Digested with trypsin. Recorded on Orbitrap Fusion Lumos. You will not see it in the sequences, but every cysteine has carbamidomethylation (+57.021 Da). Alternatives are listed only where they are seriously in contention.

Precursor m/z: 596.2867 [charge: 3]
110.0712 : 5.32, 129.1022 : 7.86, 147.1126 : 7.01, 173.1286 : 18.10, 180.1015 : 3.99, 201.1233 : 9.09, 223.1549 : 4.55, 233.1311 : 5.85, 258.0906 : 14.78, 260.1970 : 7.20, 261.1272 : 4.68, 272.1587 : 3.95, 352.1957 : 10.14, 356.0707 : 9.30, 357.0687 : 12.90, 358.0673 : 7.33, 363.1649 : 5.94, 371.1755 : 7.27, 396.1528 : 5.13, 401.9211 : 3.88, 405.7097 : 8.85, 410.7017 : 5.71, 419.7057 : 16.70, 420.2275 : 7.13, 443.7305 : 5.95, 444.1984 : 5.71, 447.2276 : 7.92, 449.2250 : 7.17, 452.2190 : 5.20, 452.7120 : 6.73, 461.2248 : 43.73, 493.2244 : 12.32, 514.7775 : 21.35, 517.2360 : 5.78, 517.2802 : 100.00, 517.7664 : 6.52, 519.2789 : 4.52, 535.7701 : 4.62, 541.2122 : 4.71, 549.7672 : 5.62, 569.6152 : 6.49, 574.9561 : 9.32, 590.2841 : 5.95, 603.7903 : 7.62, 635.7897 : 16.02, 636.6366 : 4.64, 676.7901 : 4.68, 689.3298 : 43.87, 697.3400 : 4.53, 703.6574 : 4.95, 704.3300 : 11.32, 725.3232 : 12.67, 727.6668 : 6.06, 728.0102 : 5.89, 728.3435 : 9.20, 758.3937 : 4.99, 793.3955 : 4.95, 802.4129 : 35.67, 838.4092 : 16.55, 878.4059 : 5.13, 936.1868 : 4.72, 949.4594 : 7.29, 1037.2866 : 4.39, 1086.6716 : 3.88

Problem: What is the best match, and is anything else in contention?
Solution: NSKHEELM[Oxidation]LGDPCLK [secure, 99%]

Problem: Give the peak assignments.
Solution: 110.07 [imm. H]; 129.10 [y1-H2O]; 147.11 [y1]; 233.13 [internal LM[Oxidation]-CO]; 258.09 [internal PC]; 260.20 [y2]; 261.13 [internal LM[Oxidation]]; 363.16 [b6^2]; 371.18 [internal PCL]; 396.15 [internal HEE]; 410.70 [b7-H2O^2]; 419.71 [b7^2]; 420.23 [y3]; 449.23 [b4-H2O]; 493.22 [b8^2]; 517.28 [y4]; 549.77 [b9^2]; 574.96 [prec-CH4SO^3]; 590.28 [prec-H2O^3]; 635.79 [b11^2]; 689.33 [y6]; 725.32 [b6]; 793.40 [y13^2]; 802.41 [y7]; 838.41 [b7]

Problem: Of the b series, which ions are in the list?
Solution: b6, b7, b8, b9 and b11.

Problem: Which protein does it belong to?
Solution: Bifunctional glutamate/proline--tRNA ligase (EPRS1, P07814), residues 648 to 662.